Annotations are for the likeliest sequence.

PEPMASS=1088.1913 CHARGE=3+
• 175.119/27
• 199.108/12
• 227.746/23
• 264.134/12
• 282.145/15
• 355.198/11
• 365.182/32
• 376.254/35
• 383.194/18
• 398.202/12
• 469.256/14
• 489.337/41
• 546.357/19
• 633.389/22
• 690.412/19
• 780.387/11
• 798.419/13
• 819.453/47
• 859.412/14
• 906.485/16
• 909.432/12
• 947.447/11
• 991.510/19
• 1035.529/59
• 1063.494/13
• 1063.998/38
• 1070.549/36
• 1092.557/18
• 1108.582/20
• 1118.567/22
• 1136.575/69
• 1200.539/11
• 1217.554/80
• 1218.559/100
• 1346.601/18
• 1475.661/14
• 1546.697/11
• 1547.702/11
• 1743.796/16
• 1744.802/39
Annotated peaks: y1 (175.119); int TP (199.108); int PPS-H2O (264.134); int PPS (282.145); b1 (376.254); int TPPS (383.194); int PTAQ (398.202); y3 (469.256); b2 (489.337); b3 (546.357); b4 (633.389); b5 (690.412); b6 (819.453); y7 (859.412); b7 (906.485); b8 (1035.529); y20 2+ (1063.494); y20 2+ isotope (1063.998); a9 (1108.582); b9-H2O (1118.567); b9 (1136.575); y11-NH3 (1200.539); y11 (1217.554); y11 isotope (1218.559); y12 (1346.601); y16 (1743.796); y16 isotope (1744.802)
Assignment: (+304.21)-AIGSGESETPPSTPTAQEPSSSGGFEFFR via the M+1 peak
Probability correct: 85%
Close rivals: another sequence or form (15%)
PTMs: a TMTpro tag on the N-terminus
Molecular formula: C136[13C]7H214N34[15N]2O51
Explained intensity: 78%
Taxon: Homo sapiens
Precursor neutral mass: 3261.552 Da (M+1 peak)

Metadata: The biological material was derived from Homo sapiens. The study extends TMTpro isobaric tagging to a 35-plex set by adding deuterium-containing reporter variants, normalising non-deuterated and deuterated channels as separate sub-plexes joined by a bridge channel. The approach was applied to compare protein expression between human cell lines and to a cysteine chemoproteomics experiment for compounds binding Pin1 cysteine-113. Conditions of this sample: material: cells. Cleaved with trypsin. Peptide fragmentation: HCD.